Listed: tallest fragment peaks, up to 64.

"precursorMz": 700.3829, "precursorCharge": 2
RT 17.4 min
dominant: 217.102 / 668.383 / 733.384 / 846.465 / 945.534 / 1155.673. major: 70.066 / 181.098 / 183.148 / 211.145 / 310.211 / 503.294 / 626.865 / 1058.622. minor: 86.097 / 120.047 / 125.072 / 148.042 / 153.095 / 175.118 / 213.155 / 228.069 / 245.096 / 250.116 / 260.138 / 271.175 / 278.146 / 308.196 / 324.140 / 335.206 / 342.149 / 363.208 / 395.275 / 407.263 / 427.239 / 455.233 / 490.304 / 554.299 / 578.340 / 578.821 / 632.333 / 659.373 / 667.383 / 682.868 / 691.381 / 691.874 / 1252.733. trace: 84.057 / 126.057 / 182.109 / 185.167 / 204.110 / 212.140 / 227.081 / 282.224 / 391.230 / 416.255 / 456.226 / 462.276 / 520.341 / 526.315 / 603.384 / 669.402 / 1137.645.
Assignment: M[Oxidation]PPLVITESQIR
How sure: 0.99
Modifications: oxidation on M1
Precursor mass error: -2.0 ppm
Explained intensity: 85%
Backbone bonds with an ion: 9 of 11
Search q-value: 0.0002
From protein: Ornithine aminotransferase, mitochondrial (410582, A0A7M7IW91)
Location: 463-474
Protein's organism: Apis mellifera
Measured neutral mass: 1398.751 Da
Cleavage: one end was not made by the enzyme
Order taken from the database: S9-I11
Labelled peaks:
ion	m/z
imm. P	70.066
imm. L/I	86.097
a1	120.047
y1	175.118
b2-CH4SO	181.098
PL-CO internal	183.148
LV-CO internal	185.167
PL internal	211.145
LV internal	213.155
a2	217.102
b2-H2O	227.081
b2	245.096
y2-NH3	271.175
b3-CH4SO	278.146
PPL internal	308.196
PLV internal	310.211
b3-H2O	324.140
b3	342.149
b4-CH4SO	391.230
PPLV internal	407.263
a4	427.239
b4	455.233
b5-CH4SO	490.304
y4	503.294
b5	554.299
y10²⁺	578.340
b6-CH4SO	603.384
y11²⁺	626.865
y5	632.333
b6	667.383
parent-CH4SO²⁺	668.383
parent-H2O²⁺	691.381
parent-NH3²⁺	691.874
y6	733.384
y7	846.465
y8	945.534
y9	1058.622
y10	1155.673
y11	1252.733

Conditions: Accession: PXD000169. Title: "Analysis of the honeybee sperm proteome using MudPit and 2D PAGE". The sample is from Apis mellifera. Conditions of this sample: material: sperm; time: adult male, 2-3 weeks after emergence; method: MudPIT, strong cation exchange then C18, Agilent QTOF. Protease: trypsin.